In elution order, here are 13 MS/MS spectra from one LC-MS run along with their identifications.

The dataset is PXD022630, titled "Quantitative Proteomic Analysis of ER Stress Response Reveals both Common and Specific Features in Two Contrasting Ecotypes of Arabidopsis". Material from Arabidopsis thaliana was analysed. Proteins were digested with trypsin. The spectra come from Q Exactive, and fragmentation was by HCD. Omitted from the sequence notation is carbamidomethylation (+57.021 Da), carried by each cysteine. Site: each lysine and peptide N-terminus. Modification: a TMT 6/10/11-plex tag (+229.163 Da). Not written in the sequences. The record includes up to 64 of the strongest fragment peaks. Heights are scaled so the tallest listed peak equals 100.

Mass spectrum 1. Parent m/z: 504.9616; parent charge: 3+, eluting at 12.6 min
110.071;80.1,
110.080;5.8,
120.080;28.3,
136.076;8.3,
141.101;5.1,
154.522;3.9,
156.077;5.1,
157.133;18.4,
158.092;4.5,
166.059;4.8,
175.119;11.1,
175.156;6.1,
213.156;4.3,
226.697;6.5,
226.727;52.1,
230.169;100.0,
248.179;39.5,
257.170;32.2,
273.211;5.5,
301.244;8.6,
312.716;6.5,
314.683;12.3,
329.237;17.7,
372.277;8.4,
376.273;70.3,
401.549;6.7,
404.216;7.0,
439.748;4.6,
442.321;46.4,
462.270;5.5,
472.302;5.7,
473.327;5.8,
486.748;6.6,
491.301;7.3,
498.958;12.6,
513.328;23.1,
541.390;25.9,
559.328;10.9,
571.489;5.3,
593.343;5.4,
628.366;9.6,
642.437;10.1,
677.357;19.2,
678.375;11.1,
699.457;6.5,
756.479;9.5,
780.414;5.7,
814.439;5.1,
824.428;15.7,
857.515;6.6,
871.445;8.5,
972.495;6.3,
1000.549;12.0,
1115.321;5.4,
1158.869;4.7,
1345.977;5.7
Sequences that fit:
1. VLVTGGEDHK (0.99)
Chemical formula: C61[13C]8H115N15[15N]2O20
Matched intensity: 58%
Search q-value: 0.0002
Annotation: 110.071: H immonium, 213.156: internal-LV, 230.169: tag ion, 257.170: y2^2, 301.244: a1, 314.683: y3^2, 329.237: b1, 376.273: y1, 442.321: b2, 486.748: y7^2, 498.958: precursor-H2O^3, 513.328: y2, 541.390: b3, 628.366: y3, 642.437: b4, 699.457: b5, 756.479: b6, 871.445: y6, 972.495: y7, 1000.549: b8

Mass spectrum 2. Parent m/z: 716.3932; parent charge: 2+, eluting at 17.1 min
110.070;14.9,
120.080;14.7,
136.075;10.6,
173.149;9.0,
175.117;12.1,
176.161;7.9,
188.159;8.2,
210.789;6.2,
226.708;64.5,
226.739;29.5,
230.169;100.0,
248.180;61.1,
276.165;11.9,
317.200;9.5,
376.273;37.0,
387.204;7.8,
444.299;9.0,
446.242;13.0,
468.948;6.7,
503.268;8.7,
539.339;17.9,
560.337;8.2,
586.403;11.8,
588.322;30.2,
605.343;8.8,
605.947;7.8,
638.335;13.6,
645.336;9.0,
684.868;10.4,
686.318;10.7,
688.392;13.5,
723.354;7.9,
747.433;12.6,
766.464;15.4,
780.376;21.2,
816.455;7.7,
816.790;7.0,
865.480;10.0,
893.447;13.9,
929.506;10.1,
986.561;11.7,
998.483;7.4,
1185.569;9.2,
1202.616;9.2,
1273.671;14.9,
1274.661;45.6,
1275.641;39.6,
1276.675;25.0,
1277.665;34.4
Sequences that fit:
1. SEGYGGLYK (0.99)
Chemical formula: C60[13C]8H104N12[15N]2O19
Matched intensity: 31%
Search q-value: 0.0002
Protein's organism: Arabidopsis thaliana
Annotation: 136.075: Y immonium, 230.169: tag ion, 317.200: b1, 376.273: y1, 446.242: b2, 503.268: b3, 539.339: y2, 723.354: b5, 766.464: y5, 780.376: b6, 893.447: b7, 929.506: y6, 986.561: y7

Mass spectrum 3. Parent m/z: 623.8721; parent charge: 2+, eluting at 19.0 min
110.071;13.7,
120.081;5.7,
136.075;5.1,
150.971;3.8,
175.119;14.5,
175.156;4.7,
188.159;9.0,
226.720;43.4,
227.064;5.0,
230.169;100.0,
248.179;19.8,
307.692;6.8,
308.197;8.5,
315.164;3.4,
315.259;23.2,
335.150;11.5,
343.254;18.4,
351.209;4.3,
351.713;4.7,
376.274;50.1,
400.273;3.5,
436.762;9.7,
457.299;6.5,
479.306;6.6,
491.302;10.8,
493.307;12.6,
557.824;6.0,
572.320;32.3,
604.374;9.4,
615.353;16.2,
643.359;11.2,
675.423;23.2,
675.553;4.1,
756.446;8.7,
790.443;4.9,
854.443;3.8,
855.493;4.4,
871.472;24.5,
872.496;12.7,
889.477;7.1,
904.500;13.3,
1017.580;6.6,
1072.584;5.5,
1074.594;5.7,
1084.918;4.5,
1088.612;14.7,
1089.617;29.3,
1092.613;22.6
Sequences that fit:
1. INDALDK (0.99)
Chemical formula: C49[13C]8H97N11[15N]2O17
Matched intensity: 51%
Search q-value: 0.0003
Annotation: 230.169: tag ion, 315.259: a1, 343.254: b1, 376.274: y1, 457.299: b2, 491.302: y2, 572.320: b3, 615.353: precursor-NH3^2, 643.359: b4, 675.423: y4, 756.446: b5, 790.443: y5, 854.443: b6-NH3, 871.472: b6, 904.500: y6

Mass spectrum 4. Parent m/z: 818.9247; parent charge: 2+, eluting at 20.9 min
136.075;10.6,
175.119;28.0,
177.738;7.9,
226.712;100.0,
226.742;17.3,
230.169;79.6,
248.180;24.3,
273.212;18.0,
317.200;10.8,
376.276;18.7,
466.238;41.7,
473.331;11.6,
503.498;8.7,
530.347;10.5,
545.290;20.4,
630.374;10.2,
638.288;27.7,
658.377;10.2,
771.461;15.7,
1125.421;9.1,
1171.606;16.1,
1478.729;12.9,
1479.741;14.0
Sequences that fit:
1. SNNILIDGDYGAR (0.99)
Chemical formula: C67[13C]4H114N19[15N]O24
Matched intensity: 52%
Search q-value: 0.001
Annotation: 136.075: Y immonium, 175.119: y1, 230.169: tag ion, 317.200: b1, 466.238: y4, 545.290: b3, 630.374: a4, 638.288: y6, 658.377: b4, 771.461: b5, 1171.606: b9

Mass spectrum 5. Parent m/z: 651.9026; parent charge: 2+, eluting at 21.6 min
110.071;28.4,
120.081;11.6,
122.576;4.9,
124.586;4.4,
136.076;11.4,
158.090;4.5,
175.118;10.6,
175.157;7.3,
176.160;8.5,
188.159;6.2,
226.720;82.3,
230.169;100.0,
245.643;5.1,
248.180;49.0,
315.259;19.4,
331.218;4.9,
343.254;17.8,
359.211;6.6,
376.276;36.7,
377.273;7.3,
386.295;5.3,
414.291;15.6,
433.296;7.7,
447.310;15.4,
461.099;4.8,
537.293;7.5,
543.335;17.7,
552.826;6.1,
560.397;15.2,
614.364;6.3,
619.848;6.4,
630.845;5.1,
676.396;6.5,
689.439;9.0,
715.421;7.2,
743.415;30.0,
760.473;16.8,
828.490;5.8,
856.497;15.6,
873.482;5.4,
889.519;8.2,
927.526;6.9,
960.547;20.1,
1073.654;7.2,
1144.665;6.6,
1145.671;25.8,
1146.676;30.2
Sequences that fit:
1. LAEAELAK (0.99)
Chemical formula: C53[13C]8H105N11[15N]2O17
Matched intensity: 49%
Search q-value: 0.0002
Annotation: 230.169: tag ion, 315.259: a1, 343.254: b1, 376.276: y1, 377.273: y1 M+1, 386.295: a2, 414.291: b2, 447.310: y2, 543.335: b3, 560.397: y3, 689.439: y4, 715.421: a5, 743.415: b5, 760.473: y5, 856.497: b6, 889.519: y6, 927.526: b7, 960.547: y7

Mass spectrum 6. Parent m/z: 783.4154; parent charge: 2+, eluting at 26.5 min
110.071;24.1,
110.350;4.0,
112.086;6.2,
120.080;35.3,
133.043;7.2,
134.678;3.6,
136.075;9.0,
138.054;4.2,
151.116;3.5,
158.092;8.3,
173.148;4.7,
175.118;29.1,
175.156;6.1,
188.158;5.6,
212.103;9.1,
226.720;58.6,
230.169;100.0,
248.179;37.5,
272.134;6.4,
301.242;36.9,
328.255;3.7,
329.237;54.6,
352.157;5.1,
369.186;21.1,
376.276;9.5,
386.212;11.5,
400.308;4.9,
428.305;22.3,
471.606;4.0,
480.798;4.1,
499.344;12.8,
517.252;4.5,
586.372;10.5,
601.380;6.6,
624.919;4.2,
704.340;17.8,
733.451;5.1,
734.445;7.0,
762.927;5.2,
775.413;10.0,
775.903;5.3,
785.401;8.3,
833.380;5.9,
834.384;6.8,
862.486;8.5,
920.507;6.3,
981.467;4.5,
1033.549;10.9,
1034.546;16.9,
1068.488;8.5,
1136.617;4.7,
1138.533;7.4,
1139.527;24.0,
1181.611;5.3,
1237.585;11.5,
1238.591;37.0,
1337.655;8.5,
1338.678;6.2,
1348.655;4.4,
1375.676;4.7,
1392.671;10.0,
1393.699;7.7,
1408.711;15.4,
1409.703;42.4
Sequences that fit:
1. VVASFEGNFPNR (0.99)
Chemical formula: C68[13C]4H109N18[15N]O20
Matched intensity: 48%
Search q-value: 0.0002
Annotation: 112.086: R-NH3 immonium, 120.080: F immonium, 158.092: y1-NH3, 175.118: y1, 230.169: tag ion, 272.134: y2-NH3, 301.242: a1, 329.237: b1, 369.186: y3-NH3, 386.212: y3, 400.308: a2, 428.305: b2, 499.344: b3, 586.372: b4, 704.340: y6, 733.451: b5, 833.380: y7, 862.486: b6, 1033.549: b8, 1138.533: y10, 1237.585: y11

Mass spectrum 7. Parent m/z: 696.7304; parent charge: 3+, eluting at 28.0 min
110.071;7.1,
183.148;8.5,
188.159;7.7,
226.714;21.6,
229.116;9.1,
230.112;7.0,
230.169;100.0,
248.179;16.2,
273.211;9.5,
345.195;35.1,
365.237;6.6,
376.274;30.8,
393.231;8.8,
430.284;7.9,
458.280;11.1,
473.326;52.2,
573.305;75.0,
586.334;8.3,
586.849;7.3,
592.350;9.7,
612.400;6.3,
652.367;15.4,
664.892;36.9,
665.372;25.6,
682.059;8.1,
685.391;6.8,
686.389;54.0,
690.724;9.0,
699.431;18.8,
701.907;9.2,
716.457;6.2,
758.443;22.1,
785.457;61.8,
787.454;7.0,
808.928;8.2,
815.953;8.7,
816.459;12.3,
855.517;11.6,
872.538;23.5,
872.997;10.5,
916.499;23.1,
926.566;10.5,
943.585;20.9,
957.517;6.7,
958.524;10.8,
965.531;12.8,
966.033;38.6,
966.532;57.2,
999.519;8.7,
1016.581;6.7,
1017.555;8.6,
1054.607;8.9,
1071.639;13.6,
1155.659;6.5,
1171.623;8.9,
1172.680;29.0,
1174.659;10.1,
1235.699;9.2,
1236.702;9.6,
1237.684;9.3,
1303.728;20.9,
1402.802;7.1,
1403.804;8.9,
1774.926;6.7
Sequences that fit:
1. DIDLVMTQAGVSRPK (0.99)
Chemical formula: C85[13C]8H160N22[15N]2O27S
Matched intensity: 64%
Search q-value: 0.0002
Annotation: 229.116: internal-ID, 230.112: internal-TQ, 230.169: tag ion, 345.195: b1, 376.274: y1, 430.284: a2, 458.280: b2, 473.326: y2, 573.305: b3, 586.849: y9^2, 612.400: y3-NH3, 652.367: y10^2, 686.389: b4, 690.724: precursor-H2O^3, 699.431: y4-NH3, 701.907: y11^2, 716.457: y4, 758.443: y12^2, 785.457: b5, 815.953: y13^2, 816.459: y13^2 M+1, 855.517: y6-NH3, 872.538: y6, 916.499: b6, 926.566: y7-NH3, 943.585: y7, 1054.607: y8-NH3, 1071.639: y8, 1155.659: y9-NH3, 1172.680: y9, 1303.728: y10, 1402.802: y11, 1403.804: y11 M+1

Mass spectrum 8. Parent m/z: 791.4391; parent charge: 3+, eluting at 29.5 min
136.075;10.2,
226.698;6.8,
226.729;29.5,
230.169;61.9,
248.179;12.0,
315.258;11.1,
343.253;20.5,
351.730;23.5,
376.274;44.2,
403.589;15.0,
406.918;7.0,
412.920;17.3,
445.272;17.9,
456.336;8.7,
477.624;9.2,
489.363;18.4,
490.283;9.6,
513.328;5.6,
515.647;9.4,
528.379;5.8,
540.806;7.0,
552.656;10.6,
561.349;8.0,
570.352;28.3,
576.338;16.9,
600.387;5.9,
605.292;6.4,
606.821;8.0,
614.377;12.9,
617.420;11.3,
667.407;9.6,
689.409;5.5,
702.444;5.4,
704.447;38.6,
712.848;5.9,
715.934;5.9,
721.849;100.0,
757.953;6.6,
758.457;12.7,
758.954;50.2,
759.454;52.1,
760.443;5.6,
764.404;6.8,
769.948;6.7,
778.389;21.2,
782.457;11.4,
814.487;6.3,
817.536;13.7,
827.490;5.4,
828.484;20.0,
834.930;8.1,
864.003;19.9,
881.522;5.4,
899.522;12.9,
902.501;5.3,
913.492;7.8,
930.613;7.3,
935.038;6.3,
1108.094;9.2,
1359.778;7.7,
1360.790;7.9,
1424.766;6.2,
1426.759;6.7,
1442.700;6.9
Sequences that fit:
1. KDYNTCSDLLSQLK (0.99)
Chemical formula: C95[13C]12H177N22[15N]3O32S
Matched intensity: 41%
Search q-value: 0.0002
Annotation: 136.075: Y immonium, 230.169: tag ion, 351.730: b2^2, 376.274: y1, 489.363: y2, 490.283: b4^2, 540.806: b5^2, 600.387: y3-NH3, 617.420: y3, 702.444: b2, 704.447: y4, 712.848: b8-H2O^2, 721.849: b8^2, 778.389: b9^2, 817.536: y5, 834.930: b10^2, 930.613: y6, 1442.700: b8

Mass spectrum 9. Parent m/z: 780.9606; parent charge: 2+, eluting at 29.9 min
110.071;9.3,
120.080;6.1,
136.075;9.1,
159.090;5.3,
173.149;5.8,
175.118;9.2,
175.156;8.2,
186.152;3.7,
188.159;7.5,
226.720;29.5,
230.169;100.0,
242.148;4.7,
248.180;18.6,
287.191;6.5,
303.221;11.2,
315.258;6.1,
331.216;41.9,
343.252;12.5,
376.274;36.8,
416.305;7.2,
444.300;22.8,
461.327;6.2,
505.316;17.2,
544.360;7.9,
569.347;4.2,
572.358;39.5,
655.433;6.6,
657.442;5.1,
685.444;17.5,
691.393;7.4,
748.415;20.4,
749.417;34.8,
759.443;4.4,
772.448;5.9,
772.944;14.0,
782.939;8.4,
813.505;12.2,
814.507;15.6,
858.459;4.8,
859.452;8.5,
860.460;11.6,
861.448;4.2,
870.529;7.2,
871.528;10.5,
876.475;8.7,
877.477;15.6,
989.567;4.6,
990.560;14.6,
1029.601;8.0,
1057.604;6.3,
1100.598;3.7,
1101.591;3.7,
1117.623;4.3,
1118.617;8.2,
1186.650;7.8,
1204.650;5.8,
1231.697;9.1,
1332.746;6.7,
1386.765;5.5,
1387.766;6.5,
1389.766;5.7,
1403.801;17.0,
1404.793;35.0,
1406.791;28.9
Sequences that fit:
1. TLQLQGWEK (0.99)
Chemical formula: C66[13C]8H119N15[15N]2O19
Matched intensity: 48%
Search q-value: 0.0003
Annotation: 159.090: W immonium, 230.169: tag ion, 303.221: a1, 331.216: b1, 376.274: y1, 416.305: a2, 444.300: b2, 505.316: y2, 544.360: a3, 572.358: b3, 657.442: a4, 685.444: b4, 691.393: y3, 748.415: y4, 772.448: precursor-NH3^2, 813.505: b5, 858.459: y5-H2O, 859.452: y5-NH3, 870.529: b6, 876.475: y5, 989.567: y6, 1100.598: y7-NH3, 1101.591: y7-NH3 M+1, 1117.623: y7

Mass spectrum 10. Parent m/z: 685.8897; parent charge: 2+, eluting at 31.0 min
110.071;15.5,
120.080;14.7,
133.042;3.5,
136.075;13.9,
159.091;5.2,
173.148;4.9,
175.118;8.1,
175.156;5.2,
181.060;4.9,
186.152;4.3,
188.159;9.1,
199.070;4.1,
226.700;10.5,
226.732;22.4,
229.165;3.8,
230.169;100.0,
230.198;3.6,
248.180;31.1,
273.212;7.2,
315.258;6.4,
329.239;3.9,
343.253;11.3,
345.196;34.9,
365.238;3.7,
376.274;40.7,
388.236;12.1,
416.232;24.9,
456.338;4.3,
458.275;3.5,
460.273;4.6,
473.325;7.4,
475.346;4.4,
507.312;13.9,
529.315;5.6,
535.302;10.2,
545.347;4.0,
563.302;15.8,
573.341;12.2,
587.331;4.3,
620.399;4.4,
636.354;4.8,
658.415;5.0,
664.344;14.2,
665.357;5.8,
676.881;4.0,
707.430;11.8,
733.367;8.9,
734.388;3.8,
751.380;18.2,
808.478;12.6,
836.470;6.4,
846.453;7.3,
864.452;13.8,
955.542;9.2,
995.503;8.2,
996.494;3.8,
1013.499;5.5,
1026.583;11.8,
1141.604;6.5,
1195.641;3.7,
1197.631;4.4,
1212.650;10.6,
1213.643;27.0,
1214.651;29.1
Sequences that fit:
1. DAFTSLMK (0.99)
Chemical formula: C56[13C]8H105N11[15N]2O17S
Matched intensity: 53%
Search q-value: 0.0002
Annotation: 120.080: F immonium, 230.169: tag ion, 345.196: b1, 376.274: y1, 388.236: a2, 416.232: b2, 507.312: y2, 535.302: a3, 563.302: b3, 620.399: y3, 636.354: a4, 664.344: b4, 665.357: b4 M+1, 676.881: precursor-H2O^2, 707.430: y4, 733.367: b5-H2O, 751.380: b5, 808.478: y5, 846.453: b6-H2O, 955.542: y6, 995.503: b7, 996.494: b7 M+1, 1026.583: y7

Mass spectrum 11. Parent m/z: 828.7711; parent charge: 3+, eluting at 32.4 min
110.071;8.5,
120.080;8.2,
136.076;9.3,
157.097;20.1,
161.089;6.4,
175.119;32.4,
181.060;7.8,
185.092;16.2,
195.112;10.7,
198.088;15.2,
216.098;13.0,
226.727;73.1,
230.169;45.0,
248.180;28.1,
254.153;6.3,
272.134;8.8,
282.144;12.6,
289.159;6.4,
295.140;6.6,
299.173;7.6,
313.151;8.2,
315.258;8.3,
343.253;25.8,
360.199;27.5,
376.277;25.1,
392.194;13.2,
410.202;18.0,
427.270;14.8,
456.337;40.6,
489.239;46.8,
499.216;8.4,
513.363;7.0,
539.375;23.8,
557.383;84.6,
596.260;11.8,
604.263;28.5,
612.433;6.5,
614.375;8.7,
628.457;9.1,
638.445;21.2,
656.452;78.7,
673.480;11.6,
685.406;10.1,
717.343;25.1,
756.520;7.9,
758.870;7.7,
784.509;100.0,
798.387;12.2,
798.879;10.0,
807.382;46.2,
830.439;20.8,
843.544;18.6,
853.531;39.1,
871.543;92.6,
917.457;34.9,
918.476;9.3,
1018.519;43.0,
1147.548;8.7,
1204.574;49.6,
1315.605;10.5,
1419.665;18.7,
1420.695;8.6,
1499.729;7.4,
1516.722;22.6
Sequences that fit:
1. LLTVQSPPSQGETSLIDEANR (0.99)
Chemical formula: C103[13C]4H179N28[15N]O38
Matched intensity: 82%
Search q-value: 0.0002
Annotation: 157.097: internal-SP-CO, 175.119: y1, 185.092: internal-SP, 195.112: internal-PP, 198.088: internal-QS-H2O, 216.098: internal-QS, 230.169: tag ion, 272.134: y2-NH3, 282.144: internal-SPP, 289.159: y2, 295.140: internal-QSP-H2O, 313.151: internal-QSP, 315.258: a1, 343.253: b1, 360.199: y3, 410.202: internal-QSPP, 456.337: b2, 489.239: y4, 499.216: internal-PSQGE, 539.375: b3-H2O, 557.383: b3, 596.260: internal-PPSQGE, 604.263: y5, 628.457: a4, 638.445: b4-H2O, 656.452: b4, 717.343: y6, 756.520: a5, 758.870: y14^2, 784.509: b5, 798.387: y15-H2O^2, 798.879: y15-NH3^2, 807.382: y15^2, 830.439: y7, 843.544: a6, 853.531: b6-H2O, 871.543: b6, 917.457: y8, 918.476: y8 M+1, 1018.519: y9, 1147.548: y10, 1204.574: y11, 1315.605: y12-NH3, 1419.665: y13, 1516.722: y14

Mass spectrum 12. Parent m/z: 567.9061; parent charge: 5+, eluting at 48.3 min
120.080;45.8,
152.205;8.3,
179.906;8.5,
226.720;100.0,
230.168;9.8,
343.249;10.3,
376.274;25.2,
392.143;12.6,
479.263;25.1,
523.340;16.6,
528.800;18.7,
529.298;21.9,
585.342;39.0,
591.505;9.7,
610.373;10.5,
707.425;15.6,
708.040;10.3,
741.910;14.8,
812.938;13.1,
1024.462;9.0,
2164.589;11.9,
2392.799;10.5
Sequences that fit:
1. RDDDLLVLPTDAALFEDPSFK (0.90)
Chemical formula: C123[13C]8H205N27[15N]2O40
Matched intensity: 60%
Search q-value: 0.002
Annotation: 120.080: F immonium, 230.168: tag ion, 376.274: y1, 392.143: internal-FED, 479.263: b6^2, 523.340: y2, 528.800: b7^2, 529.298: b7^2 M+1, 585.342: b8^2, 610.373: y3, 707.425: y4, 741.910: b11^2, 812.938: b13^2

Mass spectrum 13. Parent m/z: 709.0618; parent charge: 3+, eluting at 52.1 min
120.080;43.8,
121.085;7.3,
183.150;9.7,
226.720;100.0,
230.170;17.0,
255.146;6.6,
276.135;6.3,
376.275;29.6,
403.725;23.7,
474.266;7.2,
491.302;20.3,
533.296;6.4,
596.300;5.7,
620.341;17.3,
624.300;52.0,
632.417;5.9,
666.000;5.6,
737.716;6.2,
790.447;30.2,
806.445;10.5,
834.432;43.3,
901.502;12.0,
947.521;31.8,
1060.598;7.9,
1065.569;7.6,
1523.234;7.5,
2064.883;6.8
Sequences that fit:
1. FSCPIILFQGLEDK (0.99)
Chemical formula: C93[13C]8H159N19[15N]2O26S
Matched intensity: 65%
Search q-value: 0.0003
Annotation: 120.080: F immonium, 121.085: F immonium M+1, 230.170: tag ion, 276.135: internal-FQ, 376.275: y1, 474.266: y2-NH3, 491.302: y2, 533.296: y7^2, 596.300: a3, 620.341: y3, 624.300: b3, 790.447: y5, 806.445: a5, 834.432: b5, 947.521: b6, 1060.598: b7, 1065.569: y7